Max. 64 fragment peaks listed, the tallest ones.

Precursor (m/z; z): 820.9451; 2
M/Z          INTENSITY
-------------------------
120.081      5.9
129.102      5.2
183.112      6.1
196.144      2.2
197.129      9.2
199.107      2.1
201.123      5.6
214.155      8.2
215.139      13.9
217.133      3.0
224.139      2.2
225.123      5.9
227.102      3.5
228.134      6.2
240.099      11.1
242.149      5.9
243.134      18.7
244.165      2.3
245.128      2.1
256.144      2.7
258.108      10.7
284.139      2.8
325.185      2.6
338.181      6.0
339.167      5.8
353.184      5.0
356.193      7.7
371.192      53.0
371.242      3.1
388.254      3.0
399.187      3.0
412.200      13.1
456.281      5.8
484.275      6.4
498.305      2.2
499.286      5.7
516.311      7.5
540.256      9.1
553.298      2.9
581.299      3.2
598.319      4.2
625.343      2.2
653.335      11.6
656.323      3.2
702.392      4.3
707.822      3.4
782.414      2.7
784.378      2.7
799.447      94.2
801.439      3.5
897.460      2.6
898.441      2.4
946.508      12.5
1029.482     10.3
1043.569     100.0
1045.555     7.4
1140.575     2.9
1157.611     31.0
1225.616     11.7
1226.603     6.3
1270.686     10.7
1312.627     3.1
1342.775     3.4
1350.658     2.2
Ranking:
* IEQLNPFPWQQLK - 99%
Modifications: none; Formula: C78H117N19O20; Calculated monoisotopic mass: 1639.8722 Da; Mass error: +2.1 ppm; Intensity explained: 80%; Cleavages seen: 9 of 12; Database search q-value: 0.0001; Precursor neutral mass: 1639.876 Da
Peak assignments:
y8	1043.569
y6	799.447
b3	371.192
y9	1157.611
b2	243.134
a2	215.139
PWQ internal	412.200
y7	946.508
EQ-18 internal	240.099
EQ internal	258.108
y10	1270.686
PWQQ internal	540.256
QL-28 internal	214.155
QLN internal	356.193
y4	516.311
b4	484.275
LN internal	228.134
QL internal	242.149
imm F	120.081
b2-18	225.123
a4	456.281
y4-17	499.286
y1-18	129.102
b3-18	353.184
y5	702.392
b5	598.319
b5-17	581.299
PFPWQ internal	656.323
y3	388.254
PF-28 internal	217.133
y9-17	1140.575
PW internal	284.139
y6-17	782.414
PW-28 internal	256.144
PFPWQQ internal	784.378
LNP internal	325.185
y4-18	498.305
PF internal	245.128

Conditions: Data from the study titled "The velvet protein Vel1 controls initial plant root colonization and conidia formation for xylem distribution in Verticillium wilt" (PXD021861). The sample analysed here came from Verticillium dahliae JR2. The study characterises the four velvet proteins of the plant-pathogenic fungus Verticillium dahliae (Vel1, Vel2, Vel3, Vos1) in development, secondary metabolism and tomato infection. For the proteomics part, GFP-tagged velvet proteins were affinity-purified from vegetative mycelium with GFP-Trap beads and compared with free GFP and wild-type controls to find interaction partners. Recorded for this sample: strain: JR2; material: mycelium; medium: potato dextrose medium; time: 72 h growth; extract: GFP-Trap affinity pull-down. Digestion of the proteins employed trypsin. Instrument of acquisition: Q Exactive HF. The software merged each recognised isotope cluster into one peak at charge 1.